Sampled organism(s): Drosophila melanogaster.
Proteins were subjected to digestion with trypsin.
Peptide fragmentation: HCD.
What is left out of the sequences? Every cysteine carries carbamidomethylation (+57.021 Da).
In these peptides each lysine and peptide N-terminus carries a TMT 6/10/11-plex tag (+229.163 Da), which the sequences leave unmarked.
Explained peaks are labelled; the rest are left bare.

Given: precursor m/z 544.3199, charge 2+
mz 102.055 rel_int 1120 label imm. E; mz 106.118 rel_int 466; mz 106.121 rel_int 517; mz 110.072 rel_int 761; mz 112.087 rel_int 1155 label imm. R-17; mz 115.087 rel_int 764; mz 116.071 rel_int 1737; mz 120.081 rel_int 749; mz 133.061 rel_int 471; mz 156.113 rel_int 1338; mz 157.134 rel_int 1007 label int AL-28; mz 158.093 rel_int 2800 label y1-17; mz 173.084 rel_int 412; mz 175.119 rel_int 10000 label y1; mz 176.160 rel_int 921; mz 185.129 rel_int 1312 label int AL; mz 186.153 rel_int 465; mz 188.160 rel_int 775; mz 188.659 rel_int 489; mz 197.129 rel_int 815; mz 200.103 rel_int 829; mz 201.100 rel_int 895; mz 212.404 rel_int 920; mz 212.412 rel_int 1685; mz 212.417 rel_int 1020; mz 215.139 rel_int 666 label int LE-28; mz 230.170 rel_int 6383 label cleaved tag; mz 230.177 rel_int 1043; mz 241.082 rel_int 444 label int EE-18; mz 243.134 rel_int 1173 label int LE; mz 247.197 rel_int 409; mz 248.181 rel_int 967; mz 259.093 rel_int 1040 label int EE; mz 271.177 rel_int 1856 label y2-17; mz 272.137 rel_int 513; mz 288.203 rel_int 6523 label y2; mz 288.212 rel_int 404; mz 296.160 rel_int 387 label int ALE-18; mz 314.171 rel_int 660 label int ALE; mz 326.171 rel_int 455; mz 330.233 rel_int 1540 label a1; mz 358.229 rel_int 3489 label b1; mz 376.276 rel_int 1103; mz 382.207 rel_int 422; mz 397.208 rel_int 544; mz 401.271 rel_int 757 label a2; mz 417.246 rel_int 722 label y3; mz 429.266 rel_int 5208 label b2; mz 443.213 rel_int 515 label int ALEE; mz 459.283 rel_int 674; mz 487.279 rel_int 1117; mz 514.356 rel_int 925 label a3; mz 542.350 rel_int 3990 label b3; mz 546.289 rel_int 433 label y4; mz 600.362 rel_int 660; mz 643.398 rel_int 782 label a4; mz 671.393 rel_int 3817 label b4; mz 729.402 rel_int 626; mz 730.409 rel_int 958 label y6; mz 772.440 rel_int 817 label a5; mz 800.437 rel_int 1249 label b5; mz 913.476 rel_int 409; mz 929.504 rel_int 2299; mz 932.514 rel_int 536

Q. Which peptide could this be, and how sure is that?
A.
#1 QALEELR | 0.99

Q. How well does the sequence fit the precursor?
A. A theoretical m/z of 544.3191 puts the error at +1.5 ppm.

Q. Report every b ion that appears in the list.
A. b1, b2, b3, b4 and b5.

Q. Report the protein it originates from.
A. Exosome complex component 10 homolog (Rrp6, Q9VFF3), residues 282 to 288.

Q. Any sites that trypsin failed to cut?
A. No missed sites.